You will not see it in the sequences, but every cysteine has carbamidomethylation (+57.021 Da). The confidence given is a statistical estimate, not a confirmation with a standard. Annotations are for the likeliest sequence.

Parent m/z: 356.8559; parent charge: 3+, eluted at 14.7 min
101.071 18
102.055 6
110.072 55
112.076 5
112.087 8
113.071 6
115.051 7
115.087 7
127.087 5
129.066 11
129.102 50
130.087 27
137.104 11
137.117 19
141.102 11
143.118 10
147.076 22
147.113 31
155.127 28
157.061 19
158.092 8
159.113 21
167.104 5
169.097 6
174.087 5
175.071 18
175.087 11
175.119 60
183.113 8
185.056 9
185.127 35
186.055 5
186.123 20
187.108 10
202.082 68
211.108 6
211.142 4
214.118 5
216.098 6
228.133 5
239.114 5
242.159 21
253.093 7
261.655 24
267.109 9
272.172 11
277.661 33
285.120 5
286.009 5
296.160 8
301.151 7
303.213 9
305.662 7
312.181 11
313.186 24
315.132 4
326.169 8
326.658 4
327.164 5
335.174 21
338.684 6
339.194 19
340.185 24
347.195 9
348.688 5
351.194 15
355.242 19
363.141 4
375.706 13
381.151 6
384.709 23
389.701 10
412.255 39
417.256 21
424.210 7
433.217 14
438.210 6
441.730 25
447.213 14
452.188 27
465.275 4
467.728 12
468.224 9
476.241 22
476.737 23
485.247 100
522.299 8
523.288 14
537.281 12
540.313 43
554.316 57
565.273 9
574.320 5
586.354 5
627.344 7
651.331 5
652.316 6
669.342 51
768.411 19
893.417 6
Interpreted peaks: {"175.119": "y1 +R", "303.213": "y2 +K", "417.256": "y3 +N", "554.316": "y4 +H", "277.661": "y4++", "669.342": "y5 +D", "335.174": "y5++", "768.411": "y6 +V", "384.709": "y6++", "441.730": "y7++ +N", "485.247": "y8++ +S", "187.108": "b2 +VS", "301.151": "b3 +N", "326.658": "b6++ +VDH", "158.092": "y1-NH3", "651.331": "y5-H2O", "326.169": "y5-H2O++", "375.706": "y6-H2O++", "433.217": "y7-NH3++", "476.241": "y8-H2O++", "476.737": "y8-NH3++", "169.097": "b2-H2O", "159.113": "a2", "110.072": "Imm-H", "112.087": "Imm-R-NH3"}
Match: VSNVDHNKR (99%)
Mods: none; Monoisotopic mass: 1067.5472 Da; Intensity explained: 38%; Bond coverage: 8 of 8; Precursor neutral mass: 1067.546 Da; Residues the ladder does not order: none

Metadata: Species of origin: Homo sapiens. Experimental condition: material: prostate tissue, formalin-fixed paraffin-embedded; method: Super-SILAC spike-in standard, SAX fractionation, Q Exactive; extract: whole cell protein extract, FASP digest. Cleavage enzyme: trypsin. These are HCD spectra.